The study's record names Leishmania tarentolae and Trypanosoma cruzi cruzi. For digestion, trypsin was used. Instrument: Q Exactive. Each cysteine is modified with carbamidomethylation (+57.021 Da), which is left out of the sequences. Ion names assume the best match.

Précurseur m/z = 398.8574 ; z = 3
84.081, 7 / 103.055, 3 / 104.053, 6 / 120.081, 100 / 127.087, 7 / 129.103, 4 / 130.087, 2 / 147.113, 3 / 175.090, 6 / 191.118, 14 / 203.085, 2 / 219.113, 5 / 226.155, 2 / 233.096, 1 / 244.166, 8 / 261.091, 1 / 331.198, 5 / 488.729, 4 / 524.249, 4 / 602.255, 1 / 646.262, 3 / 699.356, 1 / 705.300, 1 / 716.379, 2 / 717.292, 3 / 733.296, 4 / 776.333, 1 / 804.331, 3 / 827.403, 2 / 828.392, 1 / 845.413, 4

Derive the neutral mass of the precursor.
Taking the proton mass 1.00728 off the m/z and then multiplying by 3 gives 1193.550 Da.

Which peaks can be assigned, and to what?
  147.113 y1
  244.166 y2
  331.198 y3
  845.413 y7
  488.729 y8^2
  524.249 y9^2
  219.113 b2
  129.103 y1-H2O
  130.087 y1-NH3
  226.155 y2-H2O
  827.403 y7-H2O
  828.392 y7-NH3
  191.118 a2
  175.090 internal-AM-CO
  203.085 internal-AM
  233.096 internal-ME-CO
  261.091 internal-ME
  84.081 imm(K-NH3)
  104.053 imm(M)
  120.081 imm(F)

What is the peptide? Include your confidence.
FAMENRDSPK
Est. probability: 99%